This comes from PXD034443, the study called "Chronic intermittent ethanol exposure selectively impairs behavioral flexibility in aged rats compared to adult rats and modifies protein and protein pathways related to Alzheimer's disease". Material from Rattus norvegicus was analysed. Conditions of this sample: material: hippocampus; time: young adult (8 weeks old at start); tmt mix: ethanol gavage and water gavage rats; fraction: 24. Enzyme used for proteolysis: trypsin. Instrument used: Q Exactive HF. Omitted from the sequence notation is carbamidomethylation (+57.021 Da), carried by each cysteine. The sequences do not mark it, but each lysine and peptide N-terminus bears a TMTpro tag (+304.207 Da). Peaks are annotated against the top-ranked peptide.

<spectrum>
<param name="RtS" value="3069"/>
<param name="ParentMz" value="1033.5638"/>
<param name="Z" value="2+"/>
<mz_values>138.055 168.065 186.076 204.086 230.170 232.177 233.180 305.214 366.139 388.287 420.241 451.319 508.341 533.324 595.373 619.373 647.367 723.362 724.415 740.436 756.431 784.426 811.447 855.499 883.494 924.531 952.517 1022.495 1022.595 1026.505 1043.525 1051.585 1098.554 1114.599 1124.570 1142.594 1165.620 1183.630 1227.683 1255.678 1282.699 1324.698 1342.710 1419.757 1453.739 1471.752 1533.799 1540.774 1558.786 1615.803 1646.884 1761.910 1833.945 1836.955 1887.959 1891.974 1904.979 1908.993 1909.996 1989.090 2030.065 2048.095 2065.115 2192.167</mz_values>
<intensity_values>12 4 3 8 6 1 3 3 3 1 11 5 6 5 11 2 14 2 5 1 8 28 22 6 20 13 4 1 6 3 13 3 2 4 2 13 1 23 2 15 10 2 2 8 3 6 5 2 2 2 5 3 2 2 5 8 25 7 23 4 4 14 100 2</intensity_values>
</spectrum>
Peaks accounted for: 451.319 (y_1), 508.341 (y_2), 595.373 (y_3), 724.415 (y_4), 811.447 (y_5), 924.531 (y_6), 1183.630 (y_8), 1282.699 (y_9), 1419.757 (y_10), 1533.799 (y_11), 1646.884 (y_12), 420.241 (b_1), 533.324 (b_2), 647.367 (b_3), 784.426 (b_4), 883.494 (b_5), 1043.525 (b_6), 1142.594 (b_7), 1255.678 (b_8), 1342.710 (b_9), 1471.752 (b_10), 1558.786 (b_11), 1615.803 (b_12), 1165.620 (y_8-H2O), 1026.505 (b_6-NH3), 1324.698 (b_9-H2O), 1453.739 (b_10-H2O), 1540.774 (b_11-H2O), 619.373 (a_3), 756.431 (a_4), 855.499 (a_5), 1114.599 (a_7), 1227.683 (a_8), 305.214 (tag ion)
Peptide: DLNHVCVISESGK
Confidence: very high
PTMs: only the fixed ones; Precursor mass error: +0.4 ppm; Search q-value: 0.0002; Order not shown by the fragments: none